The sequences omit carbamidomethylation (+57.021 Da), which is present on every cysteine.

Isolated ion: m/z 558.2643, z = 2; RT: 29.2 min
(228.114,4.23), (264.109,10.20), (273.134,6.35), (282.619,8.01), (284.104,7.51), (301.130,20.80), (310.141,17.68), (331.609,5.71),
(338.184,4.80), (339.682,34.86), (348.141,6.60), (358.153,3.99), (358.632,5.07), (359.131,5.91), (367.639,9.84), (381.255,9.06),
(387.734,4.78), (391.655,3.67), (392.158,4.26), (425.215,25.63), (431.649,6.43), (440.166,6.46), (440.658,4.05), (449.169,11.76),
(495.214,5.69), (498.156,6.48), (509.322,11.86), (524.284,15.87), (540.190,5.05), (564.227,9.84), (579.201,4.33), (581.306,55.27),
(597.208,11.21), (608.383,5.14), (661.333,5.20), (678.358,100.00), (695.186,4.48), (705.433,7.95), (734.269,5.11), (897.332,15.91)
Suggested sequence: ENS[Phospho]PVQSIR[Label:13C(6)]
ID confidence: 0.90
Mods: phosphorylation on S3 and a heavy SILAC label on R9 | Molecular formula: C36[13C]6H73N14O19P | Mass error: +2.3 ppm | Explained intensity: 8% | Cleavages seen: 4 of 8 | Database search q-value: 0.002 | Source protein: Treslin (TICRR, Q7Z2Z1) | Residues: 1055-1063 | Species: Homo sapiens | Order not fixed by the main ion series: E1-S3, S7-R9
Interpreted peaks:
y3 381.255
y7-H3PO4++ 387.734
y4 509.322
y5 608.383
y6 705.433

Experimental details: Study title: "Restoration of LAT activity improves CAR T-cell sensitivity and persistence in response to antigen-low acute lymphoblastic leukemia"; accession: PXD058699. Source species: Homo sapiens. Experimental condition: strain: Jurkat (CD22BBz CAR clone) co-incubated with NALM6; material: cells; time: 15 min co-incubation; extract: phosphopeptides (TiO2 and Fe-NTA enrichment); fraction: high pH fraction 6. Enzyme: trypsin. How were the spectra acquired? On Q Exactive HF-X, using HCD.